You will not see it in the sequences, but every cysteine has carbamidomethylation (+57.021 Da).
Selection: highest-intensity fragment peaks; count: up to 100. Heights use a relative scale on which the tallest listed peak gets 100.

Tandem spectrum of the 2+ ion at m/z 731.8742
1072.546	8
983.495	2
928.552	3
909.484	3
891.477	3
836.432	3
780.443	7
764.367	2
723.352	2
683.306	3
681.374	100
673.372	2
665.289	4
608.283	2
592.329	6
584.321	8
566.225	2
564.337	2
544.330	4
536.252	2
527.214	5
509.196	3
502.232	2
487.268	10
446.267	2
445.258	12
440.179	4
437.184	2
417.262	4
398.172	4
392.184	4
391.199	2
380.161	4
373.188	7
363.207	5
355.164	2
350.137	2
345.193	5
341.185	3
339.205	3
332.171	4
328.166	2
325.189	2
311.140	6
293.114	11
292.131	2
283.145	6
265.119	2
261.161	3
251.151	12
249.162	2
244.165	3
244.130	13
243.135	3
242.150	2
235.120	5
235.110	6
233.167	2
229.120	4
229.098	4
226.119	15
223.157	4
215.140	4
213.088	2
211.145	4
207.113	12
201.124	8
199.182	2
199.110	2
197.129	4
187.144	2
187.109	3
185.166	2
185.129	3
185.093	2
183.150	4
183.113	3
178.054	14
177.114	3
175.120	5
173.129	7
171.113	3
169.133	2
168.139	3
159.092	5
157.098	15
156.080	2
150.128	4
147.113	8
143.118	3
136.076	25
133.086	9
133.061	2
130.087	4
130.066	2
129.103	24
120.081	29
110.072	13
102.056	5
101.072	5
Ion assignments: [(487.268, "y4+"), (584.321, "y5+"), (681.374, "y6+"), (780.443, "y7+"), (909.484, "y8+"), (1072.546, "y9+"), (157.098, "b2+"), (244.130, "b3+"), (391.199, "b4+"), (683.306, "b6+"), (891.477, "y8-H2O+"), (226.119, "b3-H2O+"), (373.188, "b4-H2O+"), (536.252, "b5-H2O+"), (665.289, "b6-H2O+"), (764.367, "b7-H2O+"), (129.103, "a2+"), (363.207, "a4+"), (169.133, "VP-CO internal"), (187.109, "VS internal"), (197.129, "VP internal"), (201.124, "EV-CO internal"), (207.113, "SF-CO internal"), (223.157, "HL-CO internal"), (229.120, "EV internal"), (233.167, "LF-CO internal"), (235.110, "SF internal"), (235.120, "PH internal"), (251.151, "HL internal"), (261.161, "LF internal"), (265.119, "YE-CO internal"), (283.145, "FY-CO internal"), (293.114, "YE internal"), (311.140, "FY internal"), (332.171, "PPH internal"), (380.161, "SFY-H2O internal"), (392.184, "YEV internal"), (398.172, "SFY internal"), (445.258, "PPHL internal"), (527.214, "SFYE internal"), (592.329, "PPHLF internal"), (102.056, "imm. E"), (110.072, "imm. H"), (120.081, "imm. F"), (136.076, "imm. Y")]
Peptide matches:
1. GVSFYEVPPHLFA: 99%
Calculated mass: 1461.7293 Da
Precursor mass error: +3.1 ppm
Backbone bonds with an ion: 8 of 12
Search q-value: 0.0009
From protein: Unconventional myosin-Ic (MYO1C, O00159)
Location: 106-118
Observed mass: 1461.734 Da
Residues whose order the peaks leave open: G1-V2, H10-A13

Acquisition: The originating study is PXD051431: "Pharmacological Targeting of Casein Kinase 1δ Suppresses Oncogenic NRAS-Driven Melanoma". The sample comes from Homo sapiens. Sample conditions: strain: SK-MEL-103; material: cells; treatment: bait: FLAG-S-NRAS Q61R; extract: tandem affinity purification (anti-FLAG then S-protein). The peptides result from digestion with trypsin. Instrument used: Q Exactive. Fragmentation used: HCD.